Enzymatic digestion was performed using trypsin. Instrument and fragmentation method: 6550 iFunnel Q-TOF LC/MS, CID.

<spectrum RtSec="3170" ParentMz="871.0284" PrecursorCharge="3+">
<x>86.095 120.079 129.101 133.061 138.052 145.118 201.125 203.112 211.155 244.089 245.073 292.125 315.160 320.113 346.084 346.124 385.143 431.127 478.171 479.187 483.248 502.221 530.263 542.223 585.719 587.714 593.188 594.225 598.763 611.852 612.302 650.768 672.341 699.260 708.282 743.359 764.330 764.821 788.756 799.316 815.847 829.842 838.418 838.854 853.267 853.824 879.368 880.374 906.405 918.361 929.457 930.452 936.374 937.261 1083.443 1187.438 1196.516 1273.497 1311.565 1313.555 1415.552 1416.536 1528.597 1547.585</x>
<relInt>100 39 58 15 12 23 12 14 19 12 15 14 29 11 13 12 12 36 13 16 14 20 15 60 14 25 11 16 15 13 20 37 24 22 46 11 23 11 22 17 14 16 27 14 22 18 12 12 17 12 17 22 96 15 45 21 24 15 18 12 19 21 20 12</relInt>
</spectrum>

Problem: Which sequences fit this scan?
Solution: {"KDAPAEDDDDDIDLFGDETEEEK": "almost certain"}

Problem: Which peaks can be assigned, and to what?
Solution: [(86.10, "imm L/I"), (120.08, "imm F"), (129.10, "y(1)-18"), (315.16, "b(3)"), (346.12, "internal DET"), (479.19, "b(9)^2"), (483.25, "b(5)"), (542.22, "y(9)^2"), (594.23, "b(11)^2"), (598.76, "y(10)^2"), (612.30, "b(6)"), (650.77, "b(12)^2"), (699.26, "b(13)-18^2"), (708.28, "b(13)^2"), (764.33, "y(6)"), (764.82, "b(14)^2"), (829.84, "b(15)-17^2"), (879.37, "y(7)"), (880.37, "y(7) M+1"), (918.36, "y(8)-18"), (936.37, "y(8)"), (1083.44, "y(9)"), (1187.44, "b(11)"), (1196.52, "y(10)"), (1311.57, "y(11)"), (1415.55, "b(13)")]

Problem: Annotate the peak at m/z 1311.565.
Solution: The m/z 1311.565 peak is y(11), meaning the last 11 residues (DLFGDETEEEK), charge 1+.

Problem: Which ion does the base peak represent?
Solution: m/z 86.095 corresponds to imm L/I, i.e. the immonium ion of leucine or isoleucine.